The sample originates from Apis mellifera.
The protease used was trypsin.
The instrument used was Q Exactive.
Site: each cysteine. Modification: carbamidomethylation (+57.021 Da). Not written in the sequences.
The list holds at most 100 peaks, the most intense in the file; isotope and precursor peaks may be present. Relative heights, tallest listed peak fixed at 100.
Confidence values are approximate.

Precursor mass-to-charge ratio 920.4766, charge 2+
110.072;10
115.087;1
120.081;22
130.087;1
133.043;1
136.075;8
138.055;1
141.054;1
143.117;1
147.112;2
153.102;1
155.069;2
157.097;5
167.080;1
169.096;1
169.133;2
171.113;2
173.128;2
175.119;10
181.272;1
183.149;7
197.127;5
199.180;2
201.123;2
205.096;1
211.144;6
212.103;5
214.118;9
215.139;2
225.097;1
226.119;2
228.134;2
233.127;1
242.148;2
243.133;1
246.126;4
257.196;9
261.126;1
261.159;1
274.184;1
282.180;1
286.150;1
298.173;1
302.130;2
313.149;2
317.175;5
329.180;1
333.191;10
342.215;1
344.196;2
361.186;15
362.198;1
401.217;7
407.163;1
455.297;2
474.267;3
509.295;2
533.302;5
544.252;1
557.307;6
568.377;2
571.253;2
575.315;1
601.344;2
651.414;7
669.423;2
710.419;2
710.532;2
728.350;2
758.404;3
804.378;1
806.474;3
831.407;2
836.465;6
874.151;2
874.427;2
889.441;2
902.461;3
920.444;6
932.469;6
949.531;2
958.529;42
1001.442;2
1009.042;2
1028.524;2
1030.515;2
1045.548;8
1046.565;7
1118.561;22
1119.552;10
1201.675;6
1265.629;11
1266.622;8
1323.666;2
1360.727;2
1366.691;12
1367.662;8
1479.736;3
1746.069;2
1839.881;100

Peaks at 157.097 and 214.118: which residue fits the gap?
That is a gap of 57.021, so it matches glycine (G) (residue mass 57.021).

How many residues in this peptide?
16 residues in total.

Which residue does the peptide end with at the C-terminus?
Arginine (R)

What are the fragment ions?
{"175.119": "y1", "274.184": "y2", "533.302": "y5", "958.529": "y9", "1118.561": "y10", "1265.629": "y11", "157.097": "b1", "214.118": "b2", "361.186": "b3", "474.267": "b4", "575.315": "b5", "557.307": "b5-H2O", "333.191": "a3", "313.149": "internal PTN", "329.180": "internal TNL", "120.081": "immonium F", "133.043": "immonium C(cam)", "1266.622": "y11 13C"}

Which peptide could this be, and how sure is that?
- (carb)-LGFLTFCPTNLGTTVR: 90%

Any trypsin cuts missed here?
Missed cleavages: none.